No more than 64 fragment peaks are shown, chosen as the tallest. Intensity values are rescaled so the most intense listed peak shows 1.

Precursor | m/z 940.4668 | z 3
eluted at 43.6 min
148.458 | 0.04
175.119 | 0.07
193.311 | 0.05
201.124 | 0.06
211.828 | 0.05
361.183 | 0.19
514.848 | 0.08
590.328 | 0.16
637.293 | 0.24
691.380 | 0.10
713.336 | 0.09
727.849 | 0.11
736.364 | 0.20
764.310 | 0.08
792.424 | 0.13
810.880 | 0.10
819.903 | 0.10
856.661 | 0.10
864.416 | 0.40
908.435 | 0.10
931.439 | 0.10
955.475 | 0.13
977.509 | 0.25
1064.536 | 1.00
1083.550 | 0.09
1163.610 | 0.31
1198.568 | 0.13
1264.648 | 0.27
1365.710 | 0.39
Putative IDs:
#1 KSQVFTTYQDQQTTVSIQVFEGER (confidence 99%)
Modifications: none
Calculated monoisotopic mass: 2818.3774 Da
Precursor mass error: +0.4 ppm
Share of listed intensity explained: 84%
Backbone bonds with an ion: 16 of 23
Observed mass: 2818.379 Da
Stretches of unproven order: K1-F5, F20-E21, G22-E23
Annotated peaks:
  175.119 y1
  201.124 TV internal
  361.183 y3
  590.328 b5
  637.293 y5
  691.380 b6
  727.849 b12++
  736.364 y6
  792.424 b7
  819.903 b14-H2O++
  864.416 y7
  955.475 b8
  977.509 y8
  1064.536 y9
  1083.550 b9
  1163.610 y10
  1198.568 b10
  1264.648 y11
  1365.710 y12

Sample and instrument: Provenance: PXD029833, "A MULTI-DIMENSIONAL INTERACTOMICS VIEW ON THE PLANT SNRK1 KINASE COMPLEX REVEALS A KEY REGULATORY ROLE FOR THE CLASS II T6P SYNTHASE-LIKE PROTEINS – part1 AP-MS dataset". Sampled organism(s): Arabidopsis thaliana. Digestion enzyme: trypsin.